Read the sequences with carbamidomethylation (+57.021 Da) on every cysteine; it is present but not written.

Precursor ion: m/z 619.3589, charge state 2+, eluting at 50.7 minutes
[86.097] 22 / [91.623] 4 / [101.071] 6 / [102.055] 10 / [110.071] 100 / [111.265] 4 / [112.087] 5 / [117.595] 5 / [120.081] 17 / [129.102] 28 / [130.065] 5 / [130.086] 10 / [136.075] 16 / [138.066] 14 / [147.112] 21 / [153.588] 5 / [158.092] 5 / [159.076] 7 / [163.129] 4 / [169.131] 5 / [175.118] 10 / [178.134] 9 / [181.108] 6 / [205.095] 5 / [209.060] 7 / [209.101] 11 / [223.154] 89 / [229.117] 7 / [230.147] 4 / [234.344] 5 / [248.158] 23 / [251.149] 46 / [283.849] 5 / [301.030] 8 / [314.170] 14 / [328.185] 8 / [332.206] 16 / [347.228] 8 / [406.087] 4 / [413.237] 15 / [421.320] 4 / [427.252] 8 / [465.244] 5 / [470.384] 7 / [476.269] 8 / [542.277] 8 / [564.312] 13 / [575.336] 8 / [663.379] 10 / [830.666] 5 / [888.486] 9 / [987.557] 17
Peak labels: 147.112 y1, 248.158 y2, 347.228 y3, 476.269 y4, 575.336 y5, 251.149 b2, 465.244 b4, 564.312 b5, 663.379 b6, 129.102 y1-H2O, 130.086 y1-NH3, 230.147 y2-H2O, 332.206 b3-H2O, 223.154 a2, 229.117 internal-VE, 314.170 internal-VDV, 328.185 internal-IVD, 413.237 internal-VDVV, 427.252 internal-IVDV, 86.097 immonium L/I, 102.055 immonium E, 110.071 immonium H
First choice: HIVDVVVEVTK
Probability correct: 99%
Could also be: none
Calculated monoisotopic mass: 1236.7078 Da
Explained intensity: 68%
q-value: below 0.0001
Order not shown by the fragments: H1-I2, V3-D4

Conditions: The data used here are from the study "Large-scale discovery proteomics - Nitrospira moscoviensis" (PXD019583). Sample organism: Nitrospira moscoviensis. Conditions of this sample: run type: fraction series; strain: M-1; genome: NZ_CP011801.1; material: cells; medium: NOB mineral salts medium with nitrite; setting: membrane bioreactor, steady state; extract: soluble protein fraction, high pH reversed-phase fractionated; fraction: high pH fraction 8. The proteins had been digested by trypsin. The mass spectrometer used for acquisition was Q Exactive.